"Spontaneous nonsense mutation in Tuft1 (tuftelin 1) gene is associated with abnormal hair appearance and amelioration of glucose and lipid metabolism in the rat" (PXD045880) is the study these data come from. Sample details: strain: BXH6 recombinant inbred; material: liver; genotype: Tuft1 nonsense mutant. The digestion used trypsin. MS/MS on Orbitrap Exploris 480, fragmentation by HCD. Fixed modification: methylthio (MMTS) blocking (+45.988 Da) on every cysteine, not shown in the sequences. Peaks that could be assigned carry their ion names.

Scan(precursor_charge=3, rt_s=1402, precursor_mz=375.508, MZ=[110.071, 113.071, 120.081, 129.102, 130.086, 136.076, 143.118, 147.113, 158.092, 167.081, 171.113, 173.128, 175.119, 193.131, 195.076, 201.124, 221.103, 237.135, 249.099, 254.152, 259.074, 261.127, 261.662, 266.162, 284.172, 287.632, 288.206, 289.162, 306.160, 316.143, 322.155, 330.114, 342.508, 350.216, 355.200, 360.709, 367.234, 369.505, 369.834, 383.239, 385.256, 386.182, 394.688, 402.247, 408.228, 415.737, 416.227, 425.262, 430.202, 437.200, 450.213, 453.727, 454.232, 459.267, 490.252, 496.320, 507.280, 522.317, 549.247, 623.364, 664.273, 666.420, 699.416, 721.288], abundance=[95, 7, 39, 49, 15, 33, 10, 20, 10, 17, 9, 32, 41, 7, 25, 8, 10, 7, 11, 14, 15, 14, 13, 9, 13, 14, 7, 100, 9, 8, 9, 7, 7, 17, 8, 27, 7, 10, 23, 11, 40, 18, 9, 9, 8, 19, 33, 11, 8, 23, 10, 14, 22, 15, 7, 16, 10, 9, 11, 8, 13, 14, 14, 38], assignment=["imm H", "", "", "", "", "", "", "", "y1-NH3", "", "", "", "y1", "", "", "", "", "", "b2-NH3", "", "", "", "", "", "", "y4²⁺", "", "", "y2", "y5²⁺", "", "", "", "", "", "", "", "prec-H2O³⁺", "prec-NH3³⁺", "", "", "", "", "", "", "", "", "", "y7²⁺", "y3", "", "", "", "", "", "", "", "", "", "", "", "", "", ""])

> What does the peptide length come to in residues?
9 amino acid residues.

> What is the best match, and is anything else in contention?
QHDLGHMMR
Certainty: high